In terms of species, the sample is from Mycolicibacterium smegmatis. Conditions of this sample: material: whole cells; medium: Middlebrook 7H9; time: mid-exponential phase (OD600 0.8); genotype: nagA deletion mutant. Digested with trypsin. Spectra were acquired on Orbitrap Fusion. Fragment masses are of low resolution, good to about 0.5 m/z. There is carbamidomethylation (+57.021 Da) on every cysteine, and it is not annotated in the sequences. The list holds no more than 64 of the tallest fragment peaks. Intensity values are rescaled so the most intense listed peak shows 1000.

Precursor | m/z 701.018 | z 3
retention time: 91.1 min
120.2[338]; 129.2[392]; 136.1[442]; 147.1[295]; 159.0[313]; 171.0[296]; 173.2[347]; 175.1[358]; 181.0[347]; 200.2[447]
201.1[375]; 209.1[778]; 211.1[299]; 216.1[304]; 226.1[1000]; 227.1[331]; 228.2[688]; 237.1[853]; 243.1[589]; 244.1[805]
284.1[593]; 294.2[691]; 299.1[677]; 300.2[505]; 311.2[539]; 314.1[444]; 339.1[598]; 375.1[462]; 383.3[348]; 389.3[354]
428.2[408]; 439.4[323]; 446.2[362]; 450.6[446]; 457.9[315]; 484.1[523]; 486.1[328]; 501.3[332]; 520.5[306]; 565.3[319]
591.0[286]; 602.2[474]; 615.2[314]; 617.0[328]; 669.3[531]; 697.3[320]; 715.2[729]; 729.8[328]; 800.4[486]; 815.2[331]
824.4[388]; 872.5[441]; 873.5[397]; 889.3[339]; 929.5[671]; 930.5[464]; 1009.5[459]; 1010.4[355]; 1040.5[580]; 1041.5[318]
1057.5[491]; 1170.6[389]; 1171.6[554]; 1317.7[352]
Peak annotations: 147.1 y1, 284.1 y2, 383.3 y3, 484.1 y4, 669.3 y6, 800.4 y7, 1057.5 y9, 1170.6 y10, 1317.7 y11, 244.1 b2, 486.1 b4, 216.1 a2, 929.5 y8 or y16++, 120.2 Imm-F
Candidates: {"ENLEAVQFLQEMNATVHK": "near certain"}
Modifications: none
Elemental formula: C91H145N25O30S
Monoisotopic mass: 2100.0310 Da
Intensity explained: 22%
Cleavages seen: 11 of 17
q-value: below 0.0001
Source protein: 1,4-alpha-glucan branching enzyme GlgB (glgB, A0R1Y4)
Position in protein: 442-459
Protein's organism: Mycolicibacterium smegmatis
Stretches of unproven order: E1-N2, L3-E4, A5-Q7, Q10-E11, N13-A14